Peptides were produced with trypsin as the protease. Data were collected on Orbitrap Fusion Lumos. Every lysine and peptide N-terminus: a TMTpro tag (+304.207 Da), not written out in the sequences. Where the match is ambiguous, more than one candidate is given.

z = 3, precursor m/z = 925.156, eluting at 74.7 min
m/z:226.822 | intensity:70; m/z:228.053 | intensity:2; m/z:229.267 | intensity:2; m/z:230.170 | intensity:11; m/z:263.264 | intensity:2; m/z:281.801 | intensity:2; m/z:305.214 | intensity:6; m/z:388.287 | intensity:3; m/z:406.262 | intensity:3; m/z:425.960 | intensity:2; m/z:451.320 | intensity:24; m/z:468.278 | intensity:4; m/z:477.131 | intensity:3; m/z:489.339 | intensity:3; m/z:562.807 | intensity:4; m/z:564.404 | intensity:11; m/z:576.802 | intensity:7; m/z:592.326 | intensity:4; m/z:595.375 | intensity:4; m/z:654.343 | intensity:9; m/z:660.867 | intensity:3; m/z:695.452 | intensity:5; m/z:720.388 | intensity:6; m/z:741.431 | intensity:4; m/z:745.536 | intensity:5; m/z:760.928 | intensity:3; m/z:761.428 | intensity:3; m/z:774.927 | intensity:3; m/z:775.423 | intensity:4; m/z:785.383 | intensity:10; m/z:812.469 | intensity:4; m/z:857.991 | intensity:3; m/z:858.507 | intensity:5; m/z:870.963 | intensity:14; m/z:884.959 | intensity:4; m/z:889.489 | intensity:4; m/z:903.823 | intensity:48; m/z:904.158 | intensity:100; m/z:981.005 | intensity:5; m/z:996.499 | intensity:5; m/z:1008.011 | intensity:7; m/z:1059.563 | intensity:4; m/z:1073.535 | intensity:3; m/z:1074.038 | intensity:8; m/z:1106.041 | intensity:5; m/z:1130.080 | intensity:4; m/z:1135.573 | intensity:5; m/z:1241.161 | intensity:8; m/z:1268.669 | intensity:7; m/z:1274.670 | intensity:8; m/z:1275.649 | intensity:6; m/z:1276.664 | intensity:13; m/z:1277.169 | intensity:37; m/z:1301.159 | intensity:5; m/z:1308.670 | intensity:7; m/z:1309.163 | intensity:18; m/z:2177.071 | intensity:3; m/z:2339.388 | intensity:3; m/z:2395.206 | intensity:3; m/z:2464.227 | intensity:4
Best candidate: TGEQFERPVTVGYM(+15.99)YMLK
Match probability: 99%
Other contenders: -
Backbone bonds with an ion: 11 of 17 | Neutral mass: 2772.446 Da
Annotation:
m/z:226.822 | intensity:70 | ann:unassigned; m/z:228.053 | intensity:2 | ann:unassigned; m/z:229.267 | intensity:2 | ann:unassigned; m/z:230.170 | intensity:11 | ann:unassigned; m/z:263.264 | intensity:2 | ann:unassigned; m/z:281.801 | intensity:2 | ann:unassigned; m/z:305.214 | intensity:6 | ann:tag ion; m/z:388.287 | intensity:3 | ann:unassigned; m/z:406.262 | intensity:3 | ann:b1; m/z:425.960 | intensity:2 | ann:unassigned; m/z:451.320 | intensity:24 | ann:y1; m/z:468.278 | intensity:4 | ann:unassigned; m/z:477.131 | intensity:3 | ann:unassigned; m/z:489.339 | intensity:3 | ann:unassigned; m/z:562.807 | intensity:4 | ann:unassigned; m/z:564.404 | intensity:11 | ann:y2; m/z:576.802 | intensity:7 | ann:b7 2+; m/z:592.326 | intensity:4 | ann:b3; m/z:595.375 | intensity:4 | ann:unassigned; m/z:654.343 | intensity:9 | ann:y8-NH3 2+; m/z:660.867 | intensity:3 | ann:unassigned; m/z:695.452 | intensity:5 | ann:y3; m/z:720.388 | intensity:6 | ann:b4; m/z:741.431 | intensity:4 | ann:unassigned; m/z:745.536 | intensity:5 | ann:unassigned; m/z:760.928 | intensity:3 | ann:unassigned; m/z:761.428 | intensity:3 | ann:unassigned; m/z:774.927 | intensity:3 | ann:b11 2+; m/z:775.423 | intensity:4 | ann:b11 2+ M+1; m/z:785.383 | intensity:10 | ann:unassigned; m/z:812.469 | intensity:4 | ann:unassigned; m/z:857.991 | intensity:3 | ann:unassigned; m/z:858.507 | intensity:5 | ann:y4; m/z:870.963 | intensity:14 | ann:unassigned; m/z:884.959 | intensity:4 | ann:b13 2+; m/z:889.489 | intensity:4 | ann:y12 2+; m/z:903.823 | intensity:48 | ann:precursor-CH4SO 3+; m/z:904.158 | intensity:100 | ann:precursor-CH4SO 3+ M+1; m/z:981.005 | intensity:5 | ann:unassigned; m/z:996.499 | intensity:5 | ann:b6; m/z:1008.011 | intensity:7 | ann:unassigned; m/z:1059.563 | intensity:4 | ann:unassigned; m/z:1073.535 | intensity:3 | ann:unassigned; m/z:1074.038 | intensity:8 | ann:unassigned; m/z:1106.041 | intensity:5 | ann:unassigned; m/z:1130.080 | intensity:4 | ann:unassigned; m/z:1135.573 | intensity:5 | ann:b7-NH3; m/z:1241.161 | intensity:8 | ann:unassigned; m/z:1268.669 | intensity:7 | ann:unassigned; m/z:1274.670 | intensity:8 | ann:unassigned; m/z:1275.649 | intensity:6 | ann:unassigned; m/z:1276.664 | intensity:13 | ann:unassigned; m/z:1277.169 | intensity:37 | ann:unassigned; m/z:1301.159 | intensity:5 | ann:unassigned; m/z:1308.670 | intensity:7 | ann:unassigned; m/z:1309.163 | intensity:18 | ann:unassigned; m/z:2177.071 | intensity:3 | ann:unassigned; m/z:2339.388 | intensity:3 | ann:unassigned; m/z:2395.206 | intensity:3 | ann:unassigned; m/z:2464.227 | intensity:4 | ann:unassigned